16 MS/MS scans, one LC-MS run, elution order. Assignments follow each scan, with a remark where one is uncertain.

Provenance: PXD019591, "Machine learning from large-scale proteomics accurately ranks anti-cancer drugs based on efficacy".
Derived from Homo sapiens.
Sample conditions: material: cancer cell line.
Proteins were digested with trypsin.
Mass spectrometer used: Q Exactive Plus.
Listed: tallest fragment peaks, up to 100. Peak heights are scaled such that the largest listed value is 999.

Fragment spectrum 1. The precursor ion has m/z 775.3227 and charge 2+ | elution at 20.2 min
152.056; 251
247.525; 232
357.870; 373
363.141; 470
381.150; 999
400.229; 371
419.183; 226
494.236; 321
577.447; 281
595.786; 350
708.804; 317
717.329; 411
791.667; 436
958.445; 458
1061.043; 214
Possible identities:
#1 DQHLNNSSSS[Phospho]PQR - likely
#2 DQHLNNS[Phospho]SSSPQR - long shot
#3 DQHLNNSS[Phospho]SSPQR - long shot
#4 DQHLNNSSS[Phospho]SPQR - long shot
Localization is not certain.
Protein match: Pericentriolar material 1 protein (PCM1, Q15154)
Assigned peaks (first sequence): 381.150 (b3) | 363.141 (b3-H2O) | 958.445 (y9-H3PO4) | 400.229 (y3) | 494.236 (b4) | 708.804 (y12-H2O²⁺)

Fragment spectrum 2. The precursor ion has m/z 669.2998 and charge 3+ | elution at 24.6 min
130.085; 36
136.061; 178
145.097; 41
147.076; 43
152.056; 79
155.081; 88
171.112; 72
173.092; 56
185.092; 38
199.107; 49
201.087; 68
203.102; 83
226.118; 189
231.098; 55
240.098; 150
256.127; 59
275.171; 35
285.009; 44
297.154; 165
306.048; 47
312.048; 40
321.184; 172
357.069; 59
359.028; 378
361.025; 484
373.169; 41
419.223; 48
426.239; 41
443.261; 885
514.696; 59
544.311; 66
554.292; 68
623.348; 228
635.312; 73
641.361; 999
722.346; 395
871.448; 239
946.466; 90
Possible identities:
#1 SST[Phospho]PSHGQTTATEPTPAQK - long shot
#2 S[Phospho]STPSHGQTTATEPTPAQK - long shot
#3 SSTPS[Phospho]HGQTTATEPTPAQK - long shot
#4 SS[Phospho]TPSHGQTTATEPTPAQK - long shot
Localization is not certain.
Assigned peaks (first sequence): 641.361 (y6) | 443.261 (y4) | 871.448 (y8) | 623.348 (y6-H2O) | 321.184 (y6²⁺) | 297.154 (int PAQ) | 155.081 (int TA-H2O) | 203.102 (int TT) | 171.112 (int PT-CO) | 544.311 (y5) | 173.092 (int TA) | 231.098 (int TE) | 199.107 (int PT) | 147.076 (a2) | 145.097 (int TA-CO) | 185.092 (int PS) | 130.085 (y1-NH3) | 275.171 (y2)

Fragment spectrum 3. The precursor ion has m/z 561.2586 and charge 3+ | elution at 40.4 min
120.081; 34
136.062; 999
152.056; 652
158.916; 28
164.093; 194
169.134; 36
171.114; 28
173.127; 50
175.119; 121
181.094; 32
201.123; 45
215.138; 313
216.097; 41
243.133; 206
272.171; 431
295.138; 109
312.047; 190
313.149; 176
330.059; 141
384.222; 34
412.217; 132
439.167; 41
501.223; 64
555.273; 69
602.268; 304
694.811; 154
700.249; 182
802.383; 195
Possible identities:
#1 LEPTNVQTVTC[Carbamidomethyl]S[Phospho]PR - near certain
PTMs: carbamidomethylation on C11 and phosphorylation on S12; Cleavages seen: 6 of 13; Protein match: Cell division control protein 6 homolog (CDC6, Q99741)
Assigned peaks: 272.171 (y2) | 215.138 (a2) | 602.268 (y5-H3PO4) | 243.133 (b2) | 802.383 (y7-H3PO4) | 700.249 (y5) | 313.149 (int PTN) | 412.217 (int PTNV) | 175.119 (y1) | 295.138 (int PTN-H2O) | 555.273 (b5) | 501.223 (y4-H3PO4) | 439.167 (y3)

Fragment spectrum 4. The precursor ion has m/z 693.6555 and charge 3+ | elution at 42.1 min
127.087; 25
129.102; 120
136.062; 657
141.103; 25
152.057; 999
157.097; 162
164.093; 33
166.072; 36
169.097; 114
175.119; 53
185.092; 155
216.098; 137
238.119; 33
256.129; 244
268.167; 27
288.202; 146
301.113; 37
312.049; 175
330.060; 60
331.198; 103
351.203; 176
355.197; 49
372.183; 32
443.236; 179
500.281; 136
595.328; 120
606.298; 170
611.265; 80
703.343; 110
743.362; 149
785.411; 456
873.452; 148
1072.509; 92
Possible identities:
#1 [Gln->pyro-Glu]-QLTANTGHT[Phospho]IHVHYPGNR - long shot
#2 [Gln->pyro-Glu]-QLTANT[Phospho]GHTIHVHYPGNR - long shot
#3 [Gln->pyro-Glu]-QLT[Phospho]ANTGHTIHVHYPGNR - long shot
Localization is not certain.
Assigned peaks (first sequence): 443.236 (y4) | 606.298 (y5) | 743.362 (y6) | 175.119 (y1) | 372.183 (y6²⁺)

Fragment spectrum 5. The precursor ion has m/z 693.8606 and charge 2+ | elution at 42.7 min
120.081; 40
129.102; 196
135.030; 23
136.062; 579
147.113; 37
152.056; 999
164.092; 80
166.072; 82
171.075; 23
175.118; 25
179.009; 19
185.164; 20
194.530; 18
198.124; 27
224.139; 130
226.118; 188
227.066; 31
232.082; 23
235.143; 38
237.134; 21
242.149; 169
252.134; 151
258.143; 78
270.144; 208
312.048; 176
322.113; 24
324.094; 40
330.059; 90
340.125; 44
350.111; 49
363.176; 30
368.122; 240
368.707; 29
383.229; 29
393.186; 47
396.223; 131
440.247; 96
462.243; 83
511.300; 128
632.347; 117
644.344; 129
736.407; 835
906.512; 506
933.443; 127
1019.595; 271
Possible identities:
#1 S[Phospho]TVLGLPQHVQK - likely
#2 ST[Phospho]VLGLPQHVQK - long shot
Localization is not certain.
Protein match: NHS-like protein 3 (NHSL3, Q9P206)
Assigned peaks (first sequence): 736.407 (y6) | 906.512 (y8) | 1019.595 (y9) | 368.122 (b3) | 270.144 (b3-H3PO4) | 129.102 (y1-H2O) | 226.118 (int PQ) | 396.223 (int GLPQ) | 511.300 (y4) | 440.247 (b5-H3PO4) | 462.243 (int PQHV) | 258.143 (y2-NH3) | 350.111 (b3-H2O) | 340.125 (a3) | 147.113 (y1) | 363.176 (int PQH) | 383.229 (b4-H3PO4) | 368.707 (y6²⁺) | 198.124 (int PQ-CO) | 171.075 (b2-H3PO4) | 237.134 (int HV)

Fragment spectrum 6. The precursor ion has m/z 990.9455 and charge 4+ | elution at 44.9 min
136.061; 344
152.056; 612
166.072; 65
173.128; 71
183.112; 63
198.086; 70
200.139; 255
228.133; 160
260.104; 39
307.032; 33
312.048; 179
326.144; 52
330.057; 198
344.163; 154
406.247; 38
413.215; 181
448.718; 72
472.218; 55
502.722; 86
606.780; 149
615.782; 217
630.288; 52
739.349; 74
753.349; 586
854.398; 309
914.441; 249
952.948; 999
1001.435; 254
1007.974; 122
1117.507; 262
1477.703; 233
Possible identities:
#1 QVPVM[Oxidation]QGTGMQGASIQGGSQPGGFS[Phospho]PGQNQVTPQDHEK - toss-up
Assigned peaks: 952.948 (y18-H3PO4²⁺) | 753.349 (y6) | 854.398 (y7) | 1117.507 (y22-H3PO4²⁺) | 200.139 (a2) | 914.441 (b9) | 1477.703 (y13) | 413.215 (y3) | 228.133 (b2) | 344.163 (int PVM[Oxidation]) | 739.349 (y13²⁺) | 472.218 (int PVM[Oxidation]Q) | 630.288 (int PVM[Oxidation]QGT) | 260.104 (int MQ) | 406.247 (b4-H2O)

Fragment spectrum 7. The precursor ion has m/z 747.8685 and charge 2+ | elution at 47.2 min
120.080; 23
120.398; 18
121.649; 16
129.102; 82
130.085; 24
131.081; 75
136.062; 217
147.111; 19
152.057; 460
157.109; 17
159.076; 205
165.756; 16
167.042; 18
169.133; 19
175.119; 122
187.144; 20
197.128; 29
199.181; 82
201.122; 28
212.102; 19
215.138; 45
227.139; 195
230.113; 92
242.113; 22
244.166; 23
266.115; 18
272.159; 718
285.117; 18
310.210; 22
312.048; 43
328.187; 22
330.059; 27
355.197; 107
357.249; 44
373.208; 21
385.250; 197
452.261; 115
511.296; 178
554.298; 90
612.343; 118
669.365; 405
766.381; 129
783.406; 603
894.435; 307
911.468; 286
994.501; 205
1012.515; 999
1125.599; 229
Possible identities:
#1 SALLTQNGTGS[Phospho]LPR - very likely
PTMs: phosphorylation on S11; Cleavages seen: 4 of 13; Protein match: Pleckstrin homology-like domain family B member 1 (PHLDB1, Q86UU1)
Assigned peaks: 1012.515 (b11-H3PO4) | 272.159 (b3) | 783.406 (y8-H3PO4) | 669.365 (y7-H3PO4) | 911.468 (y9-H3PO4) | 1125.599 (b12-H3PO4) | 159.076 (b2) | 385.250 (b4) | 511.296 (y5-H3PO4) | 175.119 (y1) | 612.343 (y6-H3PO4) | 230.113 (int TQ) | 131.081 (a2) | 215.138 (int LT) | 357.249 (a4) | 197.128 (int LT-H2O) | 244.166 (a3) | 187.144 (int LT-CO) | 212.102 (int TQ-H2O) | 157.109 (y1-H2O)

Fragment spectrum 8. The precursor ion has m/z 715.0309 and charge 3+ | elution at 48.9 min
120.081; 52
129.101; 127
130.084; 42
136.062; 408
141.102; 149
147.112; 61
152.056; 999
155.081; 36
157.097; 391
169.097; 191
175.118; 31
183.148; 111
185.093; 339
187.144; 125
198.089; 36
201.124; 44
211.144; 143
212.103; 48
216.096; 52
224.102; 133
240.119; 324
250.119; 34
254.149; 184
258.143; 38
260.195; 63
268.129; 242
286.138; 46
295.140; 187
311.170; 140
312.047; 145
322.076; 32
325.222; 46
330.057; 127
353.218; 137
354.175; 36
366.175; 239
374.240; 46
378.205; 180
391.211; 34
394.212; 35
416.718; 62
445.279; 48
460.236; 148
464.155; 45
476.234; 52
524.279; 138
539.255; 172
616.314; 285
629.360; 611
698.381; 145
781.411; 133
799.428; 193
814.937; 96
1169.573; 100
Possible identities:
#1 SPTLSQVHSPLVTS[Phospho]PSANLK - likely
Assigned peaks: 629.360 (y6) | 157.097 (a2) | 185.093 (b2) | 268.129 (b3-H2O) | 799.428 (y8-H3PO4) | 460.236 (b9-H2O²⁺) | 698.381 (y7-H3PO4) | 129.101 (y1-H2O) | 260.195 (y2) | 416.718 (b8-H2O²⁺) | 147.112 (y1) | 445.279 (y4) | 286.138 (b3) | 374.240 (y3) | 130.084 (y1-NH3) | 258.143 (a3)

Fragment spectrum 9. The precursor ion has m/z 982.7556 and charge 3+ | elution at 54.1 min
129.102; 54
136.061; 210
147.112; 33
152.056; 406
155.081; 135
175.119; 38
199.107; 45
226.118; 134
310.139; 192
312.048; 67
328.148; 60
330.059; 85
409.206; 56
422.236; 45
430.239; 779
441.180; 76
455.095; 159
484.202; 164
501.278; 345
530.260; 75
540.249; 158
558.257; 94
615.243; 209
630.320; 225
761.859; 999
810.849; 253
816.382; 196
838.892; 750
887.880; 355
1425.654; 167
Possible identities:
#1 MPETVPQEEMPGPPLNSES[Phospho]GEEAPTGR - toss-up
#2 MPETVPQEEMPGPPLNS[Phospho]ESGEEAPTGR - long shot
Localization is not certain.
Protein match: DNA-directed RNA polymerase I subunit RPA34 (POLR1G, O15446)
Assigned peaks (first sequence): 761.859 (y15-H3PO4²⁺) | 430.239 (y4) | 838.892 (y17-H3PO4²⁺) | 887.880 (y17²⁺) | 501.278 (y5) | 810.849 (y15²⁺) | 630.320 (y6) | 615.243 (int PQEEM) | 816.382 (y8) | 310.139 (int PET-H2O) | 1425.654 (y14-H3PO4) | 484.202 (int PQEE) | 540.249 (b5-H2O) | 155.081 (int PG) | 226.118 (int PQ) | 558.257 (b5) | 441.180 (b4-H2O) | 530.260 (a5) | 328.148 (int PET) | 422.236 (int PPLN) | 199.107 (int PT) | 175.119 (y1)

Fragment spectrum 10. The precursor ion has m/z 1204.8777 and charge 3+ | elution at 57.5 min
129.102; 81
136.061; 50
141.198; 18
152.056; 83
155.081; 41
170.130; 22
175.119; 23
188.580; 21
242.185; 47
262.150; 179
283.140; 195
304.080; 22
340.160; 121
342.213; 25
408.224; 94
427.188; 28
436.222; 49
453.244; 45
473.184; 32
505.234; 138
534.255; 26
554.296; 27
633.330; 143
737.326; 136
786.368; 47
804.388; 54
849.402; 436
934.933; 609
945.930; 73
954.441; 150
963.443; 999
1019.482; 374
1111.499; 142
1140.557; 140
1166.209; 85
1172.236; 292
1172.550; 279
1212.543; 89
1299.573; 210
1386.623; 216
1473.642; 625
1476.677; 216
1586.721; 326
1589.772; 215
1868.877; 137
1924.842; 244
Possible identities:
#1 KIS[Phospho]ENSYSLDDLEIGPGQLSSSTFDSEKNESR - toss-up
#2 KISENS[Phospho]YSLDDLEIGPGQLSSSTFDSEKNESR - long shot
#3 KISENSYS[Phospho]LDDLEIGPGQLSSSTFDSEKNESR - long shot
Localization is not certain.
Protein match: LIM domain and actin-binding protein 1 (LIMA1, Q9UHB6)
Assigned peaks (first sequence): 963.443 (y18²⁺) | 1473.642 (y13) | 934.933 (y17²⁺) | 849.402 (y7) | 1586.721 (y14) | 1476.677 (b13-H3PO4) | 1386.623 (y12) | 1589.772 (b14-H3PO4) | 1299.573 (y11) | 283.140 (int PGQ) | 262.150 (y2) | 954.441 (y18-H2O²⁺) | 633.330 (y5) | 1111.499 (y9) | 505.234 (y4) | 1868.877 (y17) | 737.326 (y13²⁺) | 340.160 (int GPGQ) | 1212.543 (y10) | 804.388 (b7-H3PO4) | 242.185 (b2) | 155.081 (int GP) | 473.184 (int DDLE) | 554.296 (b5-H3PO4) | 175.119 (y1)

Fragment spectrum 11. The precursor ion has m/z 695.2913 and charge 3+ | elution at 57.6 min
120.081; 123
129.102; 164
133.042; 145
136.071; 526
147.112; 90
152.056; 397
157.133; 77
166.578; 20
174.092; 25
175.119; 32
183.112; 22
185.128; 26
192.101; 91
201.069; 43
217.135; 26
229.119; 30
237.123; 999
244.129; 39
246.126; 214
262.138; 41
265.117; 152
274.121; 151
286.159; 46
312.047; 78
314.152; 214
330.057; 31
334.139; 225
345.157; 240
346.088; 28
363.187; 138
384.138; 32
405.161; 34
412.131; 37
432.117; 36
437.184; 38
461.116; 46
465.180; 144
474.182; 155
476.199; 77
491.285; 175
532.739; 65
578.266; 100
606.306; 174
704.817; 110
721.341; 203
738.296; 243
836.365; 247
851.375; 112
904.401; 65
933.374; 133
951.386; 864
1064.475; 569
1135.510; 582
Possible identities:
#1 TYS[Phospho]MIC[Carbamidomethyl]LAIDDDDKTDK - very likely
PTMs: phosphorylation on S3 and carbamidomethylation on C6; Cleavages seen: 13 of 16; Protein match: Rhophilin-2 (RHPN2, Q8IUC4)
Assigned peaks: 237.123 (a2) | 951.386 (y8) | 1135.510 (y10) | 1064.475 (y9) | 836.365 (y7) | 738.296 (b6-H3PO4) | 345.157 (int C[Carbamidomethyl]LA) | 334.139 (b3-H3PO4) | 246.126 (int IC[Carbamidomethyl]-CO) | 721.341 (y6) | 491.285 (y4) | 606.306 (y5) | 129.102 (y1-H2O) | 474.182 (int DDDK) | 265.117 (b2) | 274.121 (int IC[Carbamidomethyl]) | 133.042 (imm. C(cam)) | 465.180 (b4-H3PO4) | 363.187 (y3) | 933.374 (y8-H2O) | 851.375 (b7-H3PO4) | 704.817 (y12²⁺) | 578.266 (b5-H3PO4) | 147.112 (y1) | 157.133 (int LA-CO) | 476.199 (y8²⁺) | 532.739 (y9²⁺) | 461.116 (int DDDD) | 262.138 (y2) | 244.129 (y2-H2O) | 412.131 (int S[Phospho]MI) | 432.117 (b3) | 405.161 (int MIC[Carbamidomethyl]) | 229.119 (int ID) | 346.088 (int DDD) | 185.128 (int LA)

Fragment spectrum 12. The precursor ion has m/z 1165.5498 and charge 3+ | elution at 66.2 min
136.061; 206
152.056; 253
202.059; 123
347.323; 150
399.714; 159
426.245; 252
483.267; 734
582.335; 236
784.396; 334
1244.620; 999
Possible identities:
#1 ILHTLLAS[Phospho]GEDALDFTQESEPSYISDVGPPGR - long shot
#2 ILHT[Phospho]LLASGEDALDFTQESEPSYISDVGPPGR - long shot
#3 ILHTLLASGEDALDFTQES[Phospho]EPSYISDVGPPGR - long shot
#4 ILHTLLASGEDALDFT[Phospho]QESEPSYISDVGPPGR - long shot
Localization is not certain.
Assigned peaks (first sequence): 1244.620 (y12) | 483.267 (y5) | 784.396 (y8) | 426.245 (y4) | 582.335 (y6)

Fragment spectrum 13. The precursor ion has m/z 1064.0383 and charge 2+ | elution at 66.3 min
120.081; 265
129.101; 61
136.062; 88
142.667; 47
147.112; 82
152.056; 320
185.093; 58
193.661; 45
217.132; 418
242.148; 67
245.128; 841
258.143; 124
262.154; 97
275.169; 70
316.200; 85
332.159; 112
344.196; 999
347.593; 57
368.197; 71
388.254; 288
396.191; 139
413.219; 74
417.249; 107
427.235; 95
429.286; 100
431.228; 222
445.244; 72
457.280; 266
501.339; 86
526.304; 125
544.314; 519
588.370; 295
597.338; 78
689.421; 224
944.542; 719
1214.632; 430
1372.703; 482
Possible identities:
#1 LSPFVLSAGSGS[Phospho]PSATSILQK - likely
#2 LSPFVLSAGS[Phospho]GSPSATSILQK - long shot
Localization is not certain.
Protein match: Synergin gamma (SYNRG, Q9UMZ2)
Assigned peaks (first sequence): 344.196 (int PFV) | 245.128 (int PF) | 944.542 (y9) | 544.314 (b5) | 1372.703 (y15-H3PO4) | 1214.632 (y13-H3PO4) | 217.132 (int PF-CO) | 588.370 (y5) | 388.254 (y3) | 457.280 (int PFVL) | 120.081 (imm. F) | 689.421 (y6) | 431.228 (int SPFV) | 526.304 (b5-H2O) | 258.143 (y2-NH3) | 332.159 (int SPF) | 417.249 (a4) | 427.235 (b4-H2O) | 501.339 (y4) | 147.112 (y1) | 445.244 (b4) | 275.169 (y2) | 242.148 (int LQ) | 129.101 (y1-H2O) | 185.093 (int SP)

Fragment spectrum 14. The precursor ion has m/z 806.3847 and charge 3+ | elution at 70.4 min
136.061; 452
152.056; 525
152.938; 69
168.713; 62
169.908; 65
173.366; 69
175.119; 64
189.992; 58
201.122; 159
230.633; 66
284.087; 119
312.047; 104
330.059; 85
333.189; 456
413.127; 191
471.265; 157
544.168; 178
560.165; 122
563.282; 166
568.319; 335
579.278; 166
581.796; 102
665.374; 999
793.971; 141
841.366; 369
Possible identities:
#1 LSLSPISLAESWEDGS[Phospho]PPPQAR - long shot
#2 LSLS[Phospho]PISLAESWEDGSPPPQAR - long shot
#3 LSLSPISLAES[Phospho]WEDGSPPPQAR - long shot
Localization is not certain.
Assigned peaks (first sequence): 665.374 (y6) | 333.189 (y6²⁺) | 568.319 (y5) | 201.122 (b2) | 471.265 (y4) | 175.119 (y1)

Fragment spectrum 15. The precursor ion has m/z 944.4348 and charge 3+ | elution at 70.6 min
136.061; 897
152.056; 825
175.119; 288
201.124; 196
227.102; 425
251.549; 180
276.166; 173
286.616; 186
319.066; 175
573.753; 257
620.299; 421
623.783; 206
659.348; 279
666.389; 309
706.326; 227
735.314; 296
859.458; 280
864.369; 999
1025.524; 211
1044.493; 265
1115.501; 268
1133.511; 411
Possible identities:
#1 ISGESMESTPELLLIS[Phospho]SLEDTNETR - toss-up
#2 ISGESMESTPELLLISS[Phospho]LEDTNETR - long shot
Localization is not certain.
Protein match: C-myc promoter-binding protein (DENND4A, Q7Z401)
Assigned peaks (first sequence): 864.369 (y7) | 620.299 (y5) | 1133.511 (y10-H3PO4) | 175.119 (y1) | 201.124 (b2) | 276.166 (y2)

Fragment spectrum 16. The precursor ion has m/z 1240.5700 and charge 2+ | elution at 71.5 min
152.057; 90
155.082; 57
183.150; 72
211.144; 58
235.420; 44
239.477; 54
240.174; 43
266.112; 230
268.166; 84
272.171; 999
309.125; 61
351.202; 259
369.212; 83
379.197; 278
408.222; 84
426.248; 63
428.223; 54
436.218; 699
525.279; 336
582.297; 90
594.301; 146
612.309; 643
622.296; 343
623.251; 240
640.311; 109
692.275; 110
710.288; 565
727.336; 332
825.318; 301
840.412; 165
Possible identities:
#1 EGPLGWSSDGSLGSVLLDSPSS[Phospho]PR - very likely
PTMs: phosphorylation on S22; Cleavages seen: 6 of 23; Protein match: LIM domain-containing protein 1 (LIMD1, Q9UGP4)
Assigned peaks: 272.171 (y2) | 436.218 (b5-H2O) | 612.309 (y6-H3PO4) | 710.288 (y6) | 622.296 (b6-H2O) | 525.279 (y5-H3PO4) | 727.336 (b7) | 825.318 (y7) | 379.197 (b4-H2O) | 623.251 (y5) | 266.112 (b3-H2O) | 840.412 (y8-H3PO4) | 692.275 (y6-H2O) | 640.311 (b6) | 268.166 (int GPL) | 183.150 (int PL-CO) | 211.144 (int PL) | 155.082 (int GP) | 428.223 (y4-H3PO4)